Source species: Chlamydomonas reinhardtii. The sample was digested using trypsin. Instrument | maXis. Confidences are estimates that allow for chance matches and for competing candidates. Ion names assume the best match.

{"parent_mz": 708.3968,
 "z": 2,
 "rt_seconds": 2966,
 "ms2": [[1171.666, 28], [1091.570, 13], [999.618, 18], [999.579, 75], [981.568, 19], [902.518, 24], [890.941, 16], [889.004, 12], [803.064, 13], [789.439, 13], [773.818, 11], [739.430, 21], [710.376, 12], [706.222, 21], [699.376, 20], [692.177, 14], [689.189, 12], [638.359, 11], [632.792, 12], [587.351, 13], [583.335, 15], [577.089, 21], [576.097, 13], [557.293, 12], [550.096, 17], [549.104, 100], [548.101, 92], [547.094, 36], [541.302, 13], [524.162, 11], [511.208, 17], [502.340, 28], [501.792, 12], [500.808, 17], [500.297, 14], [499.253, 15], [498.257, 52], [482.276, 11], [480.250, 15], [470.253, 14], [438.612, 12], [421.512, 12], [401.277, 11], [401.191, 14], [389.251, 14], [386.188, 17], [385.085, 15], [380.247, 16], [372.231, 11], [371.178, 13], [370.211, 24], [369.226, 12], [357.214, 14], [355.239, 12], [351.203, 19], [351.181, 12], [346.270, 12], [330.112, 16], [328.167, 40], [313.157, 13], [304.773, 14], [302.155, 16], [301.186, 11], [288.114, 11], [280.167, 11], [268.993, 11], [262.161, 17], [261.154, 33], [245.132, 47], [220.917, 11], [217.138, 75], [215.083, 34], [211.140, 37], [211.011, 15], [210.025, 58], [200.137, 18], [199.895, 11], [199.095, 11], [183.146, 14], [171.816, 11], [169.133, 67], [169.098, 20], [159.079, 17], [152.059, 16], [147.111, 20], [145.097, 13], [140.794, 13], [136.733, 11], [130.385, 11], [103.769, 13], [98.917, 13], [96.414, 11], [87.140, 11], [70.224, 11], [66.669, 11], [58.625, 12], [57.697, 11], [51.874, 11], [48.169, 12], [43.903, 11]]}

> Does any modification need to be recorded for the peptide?
No, none.

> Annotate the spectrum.
147.111 [y1+] | 217.138 [a2+] | 245.132 [b2+] | 261.154 [y2+] | 328.167 [b3-H2O+] | 372.231 [y3-NH3+] | 389.251 [y3+] | 498.257 [int(PLSAE)] | 500.297 [y9++] | 502.340 [y4+] | 789.439 [y7+] | 902.518 [y8+] | 981.568 [y9-H2O+] | 999.579 [y9+] | 1171.666 [y11+]

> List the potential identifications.
LMTAPLSAELKNK (0.99)

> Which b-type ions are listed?
b2.